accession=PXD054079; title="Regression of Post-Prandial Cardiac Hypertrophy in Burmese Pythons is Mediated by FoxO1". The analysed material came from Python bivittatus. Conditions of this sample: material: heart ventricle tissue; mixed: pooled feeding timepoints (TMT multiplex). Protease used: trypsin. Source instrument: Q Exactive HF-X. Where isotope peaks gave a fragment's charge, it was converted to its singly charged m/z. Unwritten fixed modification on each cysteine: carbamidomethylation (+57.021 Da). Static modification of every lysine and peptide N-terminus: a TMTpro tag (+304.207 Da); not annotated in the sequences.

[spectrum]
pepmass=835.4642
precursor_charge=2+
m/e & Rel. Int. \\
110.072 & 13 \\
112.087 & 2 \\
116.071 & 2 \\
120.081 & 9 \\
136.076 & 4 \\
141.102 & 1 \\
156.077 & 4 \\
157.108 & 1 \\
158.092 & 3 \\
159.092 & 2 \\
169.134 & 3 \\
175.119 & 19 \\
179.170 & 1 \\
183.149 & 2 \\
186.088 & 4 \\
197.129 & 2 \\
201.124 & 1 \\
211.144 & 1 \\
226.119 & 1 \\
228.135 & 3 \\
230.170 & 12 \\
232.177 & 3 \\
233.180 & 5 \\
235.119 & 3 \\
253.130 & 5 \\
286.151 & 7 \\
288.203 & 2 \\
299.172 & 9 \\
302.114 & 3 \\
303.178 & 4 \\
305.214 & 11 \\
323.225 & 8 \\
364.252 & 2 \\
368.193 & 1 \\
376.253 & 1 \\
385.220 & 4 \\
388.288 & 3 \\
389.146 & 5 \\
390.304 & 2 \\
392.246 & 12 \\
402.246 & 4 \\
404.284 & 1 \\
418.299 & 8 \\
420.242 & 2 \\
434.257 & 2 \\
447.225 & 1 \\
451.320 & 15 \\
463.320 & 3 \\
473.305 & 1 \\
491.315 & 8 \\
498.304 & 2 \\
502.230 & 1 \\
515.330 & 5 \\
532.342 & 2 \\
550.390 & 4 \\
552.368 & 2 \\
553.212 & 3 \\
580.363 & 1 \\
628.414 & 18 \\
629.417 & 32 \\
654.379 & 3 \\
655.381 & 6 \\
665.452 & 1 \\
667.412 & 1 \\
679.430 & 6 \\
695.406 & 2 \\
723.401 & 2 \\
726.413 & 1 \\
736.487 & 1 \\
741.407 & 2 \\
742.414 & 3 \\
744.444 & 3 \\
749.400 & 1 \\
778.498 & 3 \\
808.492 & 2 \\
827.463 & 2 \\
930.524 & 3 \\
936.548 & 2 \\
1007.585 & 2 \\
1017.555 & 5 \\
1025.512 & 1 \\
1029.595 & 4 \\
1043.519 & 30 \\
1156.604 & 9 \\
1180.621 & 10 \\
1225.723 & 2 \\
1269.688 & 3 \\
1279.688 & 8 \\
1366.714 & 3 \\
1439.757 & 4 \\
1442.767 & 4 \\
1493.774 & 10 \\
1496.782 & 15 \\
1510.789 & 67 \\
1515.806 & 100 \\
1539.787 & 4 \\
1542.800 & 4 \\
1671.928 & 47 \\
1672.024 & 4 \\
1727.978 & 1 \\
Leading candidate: SVYSWDIIVQR
ID confidence: confident, 99%
Molecular formula: C71[13C]7H121N17[15N]2O21
Monoisotopic mass: 1668.9160 Da
Bonds covered: 9 of 10
Protein: Eukaryotic translation initiation factor 3 subunit D (EIF3D, A0A9F2R8Q1)
Residues: 262-272
Taxon: Python bivittatus
Observed mass: 1668.914 Da
Peak identities:
ion	m/z
y1+	175.119
y5+	628.414
b1+	392.246
whole tag	305.214
b2+	491.315
y2-NH3+	286.151
y4+	515.330
imm(Y)	136.076
y2+	303.178
y3+	402.246
y3-NH3+	385.220
a2+	463.320
b3+	654.379
y1-NH3+	158.092
a1+	364.252
b4+	741.407
imm(W)	159.092
b4-H2O+	723.401
imm(R-NH3)	112.087
y4-NH3+	498.304
b2-H2O+	473.305
y6-NH3+	726.413
y1-H2O+	157.108